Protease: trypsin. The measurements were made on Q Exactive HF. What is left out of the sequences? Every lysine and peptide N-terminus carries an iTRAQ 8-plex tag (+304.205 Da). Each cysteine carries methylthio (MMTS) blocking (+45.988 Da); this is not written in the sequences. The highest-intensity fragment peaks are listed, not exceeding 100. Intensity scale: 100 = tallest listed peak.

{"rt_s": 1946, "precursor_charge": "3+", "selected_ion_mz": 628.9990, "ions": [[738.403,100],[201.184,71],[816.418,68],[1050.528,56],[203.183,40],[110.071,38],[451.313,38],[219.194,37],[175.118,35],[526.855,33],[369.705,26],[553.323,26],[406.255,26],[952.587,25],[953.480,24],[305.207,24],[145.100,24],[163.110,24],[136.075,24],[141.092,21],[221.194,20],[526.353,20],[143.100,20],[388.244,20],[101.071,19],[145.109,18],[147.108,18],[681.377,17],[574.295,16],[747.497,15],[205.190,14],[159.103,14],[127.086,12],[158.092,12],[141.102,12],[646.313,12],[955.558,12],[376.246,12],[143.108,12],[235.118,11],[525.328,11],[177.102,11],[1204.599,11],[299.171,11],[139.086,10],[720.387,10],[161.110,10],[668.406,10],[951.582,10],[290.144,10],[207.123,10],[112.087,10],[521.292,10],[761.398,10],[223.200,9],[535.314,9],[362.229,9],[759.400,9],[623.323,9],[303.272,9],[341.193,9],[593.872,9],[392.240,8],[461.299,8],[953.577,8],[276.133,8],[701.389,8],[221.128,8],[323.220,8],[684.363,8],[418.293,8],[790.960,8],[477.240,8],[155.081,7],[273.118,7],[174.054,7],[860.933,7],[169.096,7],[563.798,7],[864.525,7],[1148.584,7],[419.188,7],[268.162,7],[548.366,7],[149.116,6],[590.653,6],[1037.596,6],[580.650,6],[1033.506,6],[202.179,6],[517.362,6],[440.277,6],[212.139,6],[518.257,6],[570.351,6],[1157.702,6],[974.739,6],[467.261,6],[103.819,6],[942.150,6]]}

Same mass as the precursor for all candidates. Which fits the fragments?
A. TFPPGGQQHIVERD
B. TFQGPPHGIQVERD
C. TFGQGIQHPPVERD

B (TFQGPPHGIQVERD).

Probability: 99%
Ions assigned: 738.403 b4, 816.418 y7, 1050.528 y9, 110.071 imm H, 553.323 b2, 406.255 b1, 953.480 y8, 101.071 imm Q, 681.377 b3, 574.295 y10^2+, 646.313 y5, 525.328 a2, 1204.599 y11, 299.171 int. GIQ, 720.387 b4-H2O, 290.144 y2, 112.087 imm R-NH3, 535.314 b2-H2O, 759.400 y6, 623.323 parent-NH3^3+, 684.363 b10^2+, 477.240 y8^2+, 273.118 y2-NH3, 563.798 b8^2+, 419.188 y3, 1033.506 y9-NH3, 518.257 y4